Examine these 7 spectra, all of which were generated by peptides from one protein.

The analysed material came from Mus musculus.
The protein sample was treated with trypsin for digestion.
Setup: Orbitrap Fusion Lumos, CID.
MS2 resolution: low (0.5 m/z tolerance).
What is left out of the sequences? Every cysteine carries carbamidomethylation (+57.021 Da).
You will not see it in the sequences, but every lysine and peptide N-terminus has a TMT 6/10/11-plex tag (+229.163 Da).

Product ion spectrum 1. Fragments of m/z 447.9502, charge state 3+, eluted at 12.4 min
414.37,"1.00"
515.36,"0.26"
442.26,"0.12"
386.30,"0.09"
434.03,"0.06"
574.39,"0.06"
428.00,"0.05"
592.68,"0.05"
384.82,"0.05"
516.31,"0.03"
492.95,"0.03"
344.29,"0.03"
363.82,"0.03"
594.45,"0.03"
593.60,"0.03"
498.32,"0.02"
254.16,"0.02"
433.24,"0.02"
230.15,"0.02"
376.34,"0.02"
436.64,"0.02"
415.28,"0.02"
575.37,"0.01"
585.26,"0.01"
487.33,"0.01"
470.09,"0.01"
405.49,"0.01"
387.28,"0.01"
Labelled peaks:
414.37: y5^2
515.36: b2
442.26: prec-H2O^3
386.30: b1
574.39: y3
384.82: b4^2
516.31: b2 isotope
594.45: b3-H2O
498.32: b2-NH3
433.24: b5^2
376.34: y1
575.37: y3 isotope
387.28: b1 isotope
Possible sequences:
1. REPRPTK - strong

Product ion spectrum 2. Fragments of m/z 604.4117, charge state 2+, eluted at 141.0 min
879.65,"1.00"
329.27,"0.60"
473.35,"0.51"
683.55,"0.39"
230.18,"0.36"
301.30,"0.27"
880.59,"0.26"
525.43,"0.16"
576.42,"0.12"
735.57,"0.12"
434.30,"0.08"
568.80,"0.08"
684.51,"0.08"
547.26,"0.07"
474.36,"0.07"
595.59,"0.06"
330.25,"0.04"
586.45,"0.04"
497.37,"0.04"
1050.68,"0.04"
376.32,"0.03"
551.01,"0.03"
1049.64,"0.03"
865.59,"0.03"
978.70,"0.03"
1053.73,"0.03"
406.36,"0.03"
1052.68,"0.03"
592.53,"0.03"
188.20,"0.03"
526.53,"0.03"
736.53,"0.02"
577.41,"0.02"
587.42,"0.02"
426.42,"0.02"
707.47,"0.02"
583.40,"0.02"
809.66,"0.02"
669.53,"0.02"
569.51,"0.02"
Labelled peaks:
879.65: y6
329.27: b1
473.35: y2
683.55: y4
301.30: a1
880.59: y6 isotope
525.43: b3
735.57: b5
684.51: y4 isotope
474.36: y2 isotope
595.59: prec-H2O^2
586.45: y3
497.37: a3
376.32: y1
526.53: b3 isotope
736.53: b5 isotope
426.42: b2
569.51: y3-NH3
Possible sequences:
1. VPVPIPK - very strong

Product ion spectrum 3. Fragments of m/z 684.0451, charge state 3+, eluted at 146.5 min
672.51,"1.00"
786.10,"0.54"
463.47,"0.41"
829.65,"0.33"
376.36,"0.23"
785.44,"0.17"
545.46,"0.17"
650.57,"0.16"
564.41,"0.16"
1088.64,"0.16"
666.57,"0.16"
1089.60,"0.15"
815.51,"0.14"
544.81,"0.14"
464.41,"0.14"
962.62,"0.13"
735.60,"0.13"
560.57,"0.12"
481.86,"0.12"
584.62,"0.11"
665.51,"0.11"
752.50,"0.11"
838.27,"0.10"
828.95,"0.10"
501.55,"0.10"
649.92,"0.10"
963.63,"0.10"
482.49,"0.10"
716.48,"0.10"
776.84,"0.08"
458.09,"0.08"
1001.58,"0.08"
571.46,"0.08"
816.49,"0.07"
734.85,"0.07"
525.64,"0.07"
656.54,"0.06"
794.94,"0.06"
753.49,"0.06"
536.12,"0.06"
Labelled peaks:
463.47: y2
376.36: y1
785.44: b13-H2O^2
564.41: y3
1088.64: b8
815.51: b6
544.81: b8^2
464.41: y2 isotope
962.62: y7
481.86: y7^2
665.51: y4
752.50: y5
838.27: b14^2
828.95: b14-H2O^2
501.55: b7^2
649.92: b10^2
963.63: y7 isotope
1001.58: b7
816.49: b6 isotope
525.64: y8^2
753.49: y5 isotope
Possible sequences:
1. DVATAQWSPLSTTSK - very strong

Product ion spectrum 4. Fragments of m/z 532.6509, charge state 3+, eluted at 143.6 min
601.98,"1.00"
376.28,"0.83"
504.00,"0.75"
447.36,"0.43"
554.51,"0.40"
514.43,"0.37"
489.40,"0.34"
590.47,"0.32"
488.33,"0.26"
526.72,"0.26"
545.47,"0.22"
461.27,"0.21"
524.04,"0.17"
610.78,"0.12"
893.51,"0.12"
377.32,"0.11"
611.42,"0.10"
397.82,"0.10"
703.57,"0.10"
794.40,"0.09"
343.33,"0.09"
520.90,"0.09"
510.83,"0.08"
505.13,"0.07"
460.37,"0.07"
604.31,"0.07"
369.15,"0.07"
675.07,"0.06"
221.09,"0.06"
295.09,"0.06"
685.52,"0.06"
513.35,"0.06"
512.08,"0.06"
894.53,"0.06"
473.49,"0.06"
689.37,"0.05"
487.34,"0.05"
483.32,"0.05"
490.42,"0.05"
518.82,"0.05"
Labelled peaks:
601.98: b9-H2O^2
376.28: y1
504.00: b7^2
447.36: b6^2
554.51: b8^2
489.40: y2
590.47: y3
526.72: prec-H2O^3
545.47: b8-H2O^2
610.78: b9^2
893.51: b6
377.32: y1 isotope
397.82: b5^2
703.57: y4
794.40: b5
685.52: y4-H2O
894.53: b6 isotope
483.32: y6^2
490.42: y2 isotope
Possible sequences:
1. DTGQYVLTLK - very strong

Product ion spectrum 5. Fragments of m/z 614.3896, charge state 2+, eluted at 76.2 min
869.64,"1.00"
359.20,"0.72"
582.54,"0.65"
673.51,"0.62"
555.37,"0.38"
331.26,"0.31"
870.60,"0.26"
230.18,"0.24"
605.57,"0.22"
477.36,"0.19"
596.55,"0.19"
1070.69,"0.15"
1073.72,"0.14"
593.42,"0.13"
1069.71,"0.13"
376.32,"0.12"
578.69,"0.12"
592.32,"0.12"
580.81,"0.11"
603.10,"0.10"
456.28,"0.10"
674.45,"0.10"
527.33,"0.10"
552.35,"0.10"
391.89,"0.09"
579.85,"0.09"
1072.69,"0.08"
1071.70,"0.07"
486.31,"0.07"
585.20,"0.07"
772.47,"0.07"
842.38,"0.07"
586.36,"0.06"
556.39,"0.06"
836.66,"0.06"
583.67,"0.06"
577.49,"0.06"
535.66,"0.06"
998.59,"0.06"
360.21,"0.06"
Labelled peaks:
869.64: y6
359.20: b1
673.51: y4
555.37: b3
331.26: a1
870.60: y6 isotope
605.57: prec-H2O^2
477.36: y2
376.32: y1
456.28: b2
674.45: y4 isotope
527.33: a3
772.47: y5
556.39: b3 isotope
360.21: b1 isotope
Possible sequences:
1. EPVPVTK - very strong

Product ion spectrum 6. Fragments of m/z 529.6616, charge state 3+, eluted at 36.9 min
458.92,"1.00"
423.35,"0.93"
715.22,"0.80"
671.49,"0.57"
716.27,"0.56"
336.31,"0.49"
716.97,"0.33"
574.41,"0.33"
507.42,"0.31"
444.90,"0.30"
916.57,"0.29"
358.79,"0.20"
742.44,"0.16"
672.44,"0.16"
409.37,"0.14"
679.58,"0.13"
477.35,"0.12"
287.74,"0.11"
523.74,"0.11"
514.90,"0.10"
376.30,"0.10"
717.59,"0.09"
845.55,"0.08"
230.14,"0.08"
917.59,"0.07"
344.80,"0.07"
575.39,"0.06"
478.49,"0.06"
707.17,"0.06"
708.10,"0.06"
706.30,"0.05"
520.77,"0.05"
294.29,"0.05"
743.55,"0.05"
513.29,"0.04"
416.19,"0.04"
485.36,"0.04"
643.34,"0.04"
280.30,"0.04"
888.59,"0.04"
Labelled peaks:
458.92: b4^2
423.35: b3^2
671.49: y4
336.31: y4^2
574.41: y3
507.42: b5^2
916.57: b4
358.79: b2^2
742.44: y5
672.44: y4 isotope
477.35: y2
287.74: y3^2
523.74: prec-H2O^3
376.30: y1
845.55: b3
917.59: b4 isotope
575.39: y3 isotope
294.29: b1^2
743.55: y5 isotope
Possible sequences:
1. KEEAPPTK - very strong

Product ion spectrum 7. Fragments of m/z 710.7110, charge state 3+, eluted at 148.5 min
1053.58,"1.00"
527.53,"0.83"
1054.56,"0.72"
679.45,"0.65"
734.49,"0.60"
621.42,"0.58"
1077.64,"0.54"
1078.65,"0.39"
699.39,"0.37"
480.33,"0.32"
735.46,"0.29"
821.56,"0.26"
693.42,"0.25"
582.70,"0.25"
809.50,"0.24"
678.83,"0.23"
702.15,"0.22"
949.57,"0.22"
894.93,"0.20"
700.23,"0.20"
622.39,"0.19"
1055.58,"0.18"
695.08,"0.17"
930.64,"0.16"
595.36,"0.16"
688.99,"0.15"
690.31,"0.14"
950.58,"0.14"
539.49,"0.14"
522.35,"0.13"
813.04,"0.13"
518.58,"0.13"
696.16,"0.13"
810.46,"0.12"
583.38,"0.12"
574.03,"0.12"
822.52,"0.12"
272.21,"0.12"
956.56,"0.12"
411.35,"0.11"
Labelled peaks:
1053.58: y9
527.53: y9^2
1054.56: y9 isotope
734.49: b4
621.42: b3
1077.64: b7
1078.65: b7 isotope
480.33: y4
735.46: b4 isotope
821.56: b5
809.50: y7
949.57: b6
894.93: b13^2
622.39: b3 isotope
595.36: y5
950.58: b6 isotope
539.49: b7^2
522.35: b2
810.46: y7 isotope
822.52: b5 isotope
272.21: y2
956.56: y8
Possible sequences:
1. YEVLSQQPFTLDHAPR - very strong

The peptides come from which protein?
Titin (Ttn, A2ASS6).